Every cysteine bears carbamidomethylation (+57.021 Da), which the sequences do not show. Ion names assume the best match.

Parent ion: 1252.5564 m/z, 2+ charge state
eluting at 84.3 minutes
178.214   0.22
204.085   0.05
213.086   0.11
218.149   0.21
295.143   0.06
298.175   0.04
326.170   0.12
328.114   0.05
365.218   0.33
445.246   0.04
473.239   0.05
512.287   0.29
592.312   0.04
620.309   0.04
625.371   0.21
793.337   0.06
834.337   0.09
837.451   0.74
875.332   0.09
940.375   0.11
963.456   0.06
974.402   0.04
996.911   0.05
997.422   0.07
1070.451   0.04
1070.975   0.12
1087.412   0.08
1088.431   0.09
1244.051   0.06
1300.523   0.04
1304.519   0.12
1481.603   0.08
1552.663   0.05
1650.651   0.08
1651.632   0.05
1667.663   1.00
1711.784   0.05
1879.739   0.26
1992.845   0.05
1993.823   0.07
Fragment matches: 218.149 y2, 365.218 y3, 512.287 y4, 625.371 y5, 837.451 y7, 1711.784 y14, 1070.975 y18++, 793.337 b7, 1481.603 b12, 1667.663 b14, 834.337 b14++, 1879.739 b16, 940.375 b16++, 1992.845 b17, 996.911 b17++, 1070.451 b18++, 1650.651 b14-NH3, 1244.051 prec-NH3++, 213.086 DP internal, 295.143 FF internal, 326.170 PDI internal, 328.114 DPD internal, 473.239 PDIF internal, 620.309 PDIFF internal
Top hit: FTDSENVCQERDADPDIFFAK (90%)
PTMs: only the fixed ones
Formula: C108H158N28O39S
Theoretical neutral mass: 2503.0962 Da
Precursor mass error: +0.8 ppm
Explained intensity: 78%
Bonds covered: 8 of 20
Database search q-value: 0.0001
Stretches of unproven order: F1-D3, S4-V7, C8-D12, A13-D14, P15-D16, A20-K21

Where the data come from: The sample under study is from Macaca mulatta. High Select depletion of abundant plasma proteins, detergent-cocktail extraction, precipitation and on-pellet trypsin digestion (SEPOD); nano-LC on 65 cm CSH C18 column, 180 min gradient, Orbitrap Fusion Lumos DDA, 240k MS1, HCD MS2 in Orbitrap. Sample details: material: depleted plasma; health: cortical injury of primary motor cortex; time: 14 days after injury (before second infusion). The sample was digested using trypsin. Instrument: Orbitrap Fusion Lumos; fragmentation: HCD.